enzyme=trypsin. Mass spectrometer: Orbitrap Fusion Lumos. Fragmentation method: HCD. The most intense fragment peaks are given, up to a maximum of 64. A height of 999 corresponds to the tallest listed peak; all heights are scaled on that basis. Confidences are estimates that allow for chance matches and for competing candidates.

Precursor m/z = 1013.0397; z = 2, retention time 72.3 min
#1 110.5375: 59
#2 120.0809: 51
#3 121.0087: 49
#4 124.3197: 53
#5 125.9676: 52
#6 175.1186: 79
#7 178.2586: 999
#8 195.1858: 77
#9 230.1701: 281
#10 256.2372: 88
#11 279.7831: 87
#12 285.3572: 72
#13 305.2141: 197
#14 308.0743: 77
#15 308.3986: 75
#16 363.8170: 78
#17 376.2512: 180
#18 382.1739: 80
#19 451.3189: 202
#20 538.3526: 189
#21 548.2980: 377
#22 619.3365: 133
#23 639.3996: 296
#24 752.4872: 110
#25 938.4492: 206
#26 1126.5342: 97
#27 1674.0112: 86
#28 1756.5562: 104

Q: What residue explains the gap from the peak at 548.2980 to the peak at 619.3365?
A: The two peaks differ by 71.0385; this matches alanine (A), residue mass 71.0371.

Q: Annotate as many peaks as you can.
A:
ion	m/z
y1+	451.3189
y2+	538.3526
y3+	639.3996
y4+	752.4872
b1+	376.2512
b3+	548.2980
b4+	619.3365
b7+	938.4492
b9+	1126.5342
immonium F	120.0809
cleaved tag	305.2141

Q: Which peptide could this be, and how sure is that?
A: [+304.2071]-AGDAFGDTSFLTSK[+304.2071], very high

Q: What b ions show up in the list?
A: b1, b3, b4, b7 and b9.

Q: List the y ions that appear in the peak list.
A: y1, y2, y3 and y4.